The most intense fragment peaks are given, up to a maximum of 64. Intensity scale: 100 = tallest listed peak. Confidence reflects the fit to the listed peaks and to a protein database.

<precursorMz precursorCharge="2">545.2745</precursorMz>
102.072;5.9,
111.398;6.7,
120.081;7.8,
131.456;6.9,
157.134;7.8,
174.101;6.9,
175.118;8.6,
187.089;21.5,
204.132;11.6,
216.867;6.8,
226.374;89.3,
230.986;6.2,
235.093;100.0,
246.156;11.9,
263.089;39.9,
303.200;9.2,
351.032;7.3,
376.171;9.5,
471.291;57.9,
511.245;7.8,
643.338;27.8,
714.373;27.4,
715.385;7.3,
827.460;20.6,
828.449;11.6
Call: C(+45.99)ILAGDPAVGK 99%
Modifications: methylthio (MMTS) blocking on C1 | Chemical formula: C46H80N12O14S2 | Theoretical neutral mass: 1088.5358 Da | Error: -1.3 ppm | Neutral mass: 1088.534 Da | Order not fixed by the main ion series: C1-I2, G5-D6, P7-A8, G10-K11
Annotation: 235.093 a2 | 471.291 y5 | 263.089 b2 | 643.338 y7 | 714.373 y8 | 827.460 y9 | 204.132 y2 | 376.171 b3 | 303.200 y3

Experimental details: Organism(s): Homo sapiens. The study introduces a peroxisome-targeted 3XHA epitope tag (PEROXO-Tag) and an anti-HA immunoprecipitation workflow for rapid isolation of peroxisomes from HEK293T cells, characterised by proteomics. Proteolysis was carried out with trypsin. Mass spectrometer: Q Exactive HF-X.